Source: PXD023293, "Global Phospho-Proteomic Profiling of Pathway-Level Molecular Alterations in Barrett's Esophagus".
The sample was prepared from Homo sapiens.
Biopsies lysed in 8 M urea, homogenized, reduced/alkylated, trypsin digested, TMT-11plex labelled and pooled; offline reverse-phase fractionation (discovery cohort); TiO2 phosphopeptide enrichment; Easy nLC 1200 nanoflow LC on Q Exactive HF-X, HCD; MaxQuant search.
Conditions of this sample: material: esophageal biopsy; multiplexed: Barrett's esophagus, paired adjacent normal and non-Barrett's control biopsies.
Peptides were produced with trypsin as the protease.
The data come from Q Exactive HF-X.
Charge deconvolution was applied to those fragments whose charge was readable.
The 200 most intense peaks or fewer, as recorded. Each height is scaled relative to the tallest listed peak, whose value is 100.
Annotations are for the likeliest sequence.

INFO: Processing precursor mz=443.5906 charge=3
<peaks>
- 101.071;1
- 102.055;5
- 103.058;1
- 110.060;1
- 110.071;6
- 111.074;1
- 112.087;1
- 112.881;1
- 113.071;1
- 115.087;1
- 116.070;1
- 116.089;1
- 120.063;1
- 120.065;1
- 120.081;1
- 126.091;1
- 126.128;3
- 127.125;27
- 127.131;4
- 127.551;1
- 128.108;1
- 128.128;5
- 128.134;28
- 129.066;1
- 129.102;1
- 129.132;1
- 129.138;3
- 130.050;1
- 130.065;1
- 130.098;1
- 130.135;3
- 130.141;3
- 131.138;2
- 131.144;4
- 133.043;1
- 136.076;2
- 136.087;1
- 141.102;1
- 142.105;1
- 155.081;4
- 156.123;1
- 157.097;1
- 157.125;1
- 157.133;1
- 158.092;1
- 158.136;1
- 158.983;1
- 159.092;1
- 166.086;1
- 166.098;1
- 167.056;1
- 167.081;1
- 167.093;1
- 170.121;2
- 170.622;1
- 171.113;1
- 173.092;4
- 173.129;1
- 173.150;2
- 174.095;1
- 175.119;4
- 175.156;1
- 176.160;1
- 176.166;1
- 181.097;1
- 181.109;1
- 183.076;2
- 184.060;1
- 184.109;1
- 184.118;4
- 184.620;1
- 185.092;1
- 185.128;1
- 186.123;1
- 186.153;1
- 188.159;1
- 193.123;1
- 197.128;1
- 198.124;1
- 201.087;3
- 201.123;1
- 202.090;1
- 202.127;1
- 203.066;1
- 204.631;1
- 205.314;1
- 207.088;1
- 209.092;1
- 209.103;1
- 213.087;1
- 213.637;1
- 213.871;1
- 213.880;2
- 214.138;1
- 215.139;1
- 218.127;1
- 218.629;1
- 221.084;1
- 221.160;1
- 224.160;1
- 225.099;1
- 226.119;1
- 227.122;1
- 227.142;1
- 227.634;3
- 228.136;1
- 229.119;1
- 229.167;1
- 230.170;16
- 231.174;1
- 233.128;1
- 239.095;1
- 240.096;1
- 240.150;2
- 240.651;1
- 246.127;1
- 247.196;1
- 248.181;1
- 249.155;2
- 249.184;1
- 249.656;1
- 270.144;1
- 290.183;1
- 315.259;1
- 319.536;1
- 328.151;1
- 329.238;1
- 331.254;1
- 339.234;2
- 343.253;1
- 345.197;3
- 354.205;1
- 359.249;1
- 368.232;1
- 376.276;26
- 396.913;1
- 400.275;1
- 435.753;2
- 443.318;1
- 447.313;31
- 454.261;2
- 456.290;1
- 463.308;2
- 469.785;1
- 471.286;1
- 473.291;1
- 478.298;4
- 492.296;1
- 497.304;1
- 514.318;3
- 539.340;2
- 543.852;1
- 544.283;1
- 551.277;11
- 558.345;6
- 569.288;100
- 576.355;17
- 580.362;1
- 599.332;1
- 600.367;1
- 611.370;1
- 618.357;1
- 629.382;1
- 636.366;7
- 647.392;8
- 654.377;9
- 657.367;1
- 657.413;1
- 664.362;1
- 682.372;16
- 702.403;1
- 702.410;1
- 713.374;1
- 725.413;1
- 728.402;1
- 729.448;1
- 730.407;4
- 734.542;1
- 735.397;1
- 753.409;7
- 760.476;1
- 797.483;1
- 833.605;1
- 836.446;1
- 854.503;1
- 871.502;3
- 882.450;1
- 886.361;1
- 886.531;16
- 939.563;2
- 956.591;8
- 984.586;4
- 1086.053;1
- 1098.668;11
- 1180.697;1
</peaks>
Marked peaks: 376.276 y1; 447.313 y2; 224.160 y2^2; 576.355 y3; 647.392 y4; 760.476 y5; 184.118 b1^2; 454.261 b2; 227.634 b2^2; 569.288 b3; 682.372 b4; 753.409 b5; 882.450 b6; 359.249 y1-NH3; 558.345 y3-H2O; 629.382 y4-H2O; 218.629 b2-H2O^2; 551.277 b3-H2O; 664.362 b4-H2O; 735.397 b5-H2O; 339.234 a1; 654.377 a4; 725.413 a5; 157.133 int(LA-CO); 173.092 int(AE-CO); 183.076 int(AE-H2O); 185.128 int(LA); 201.087 int(AE); 201.123 int(DL-CO); 203.066 int(SD); 229.119 int(DL); 102.055 E immonium; 110.071 H immonium; 230.170 intact tag; 126.128 reporter ion; 127.125 reporter ion; 127.131 reporter ion; 128.128 reporter ion; 128.134 reporter ion; 129.132 reporter ion; 129.138 reporter ion; 130.135 reporter ion; 130.141 reporter ion; 131.138 reporter ion; 131.144 reporter ion; 103.058 E immonium iso1; 111.074 H immonium iso1; 158.136 int(LA-CO) iso1; 174.095 int(AE-CO) iso1; 184.620 b1^2 iso1; 202.090 int(AE) iso1; 202.127 int(DL-CO) iso1; 228.136 b2^2 iso1; 231.174 intact tag iso1
Leading candidate: (+229.16)-HSDLAEAK(+229.16)
Reliability: firm
Molecular formula: C52[13C]8H99N13[15N]2O18; Precursor mass error: -0.1 ppm; Share of listed intensity explained: 72%; Species: Homo sapiens; Precursor neutral mass: 1327.750 Da; Order not shown by the fragments: none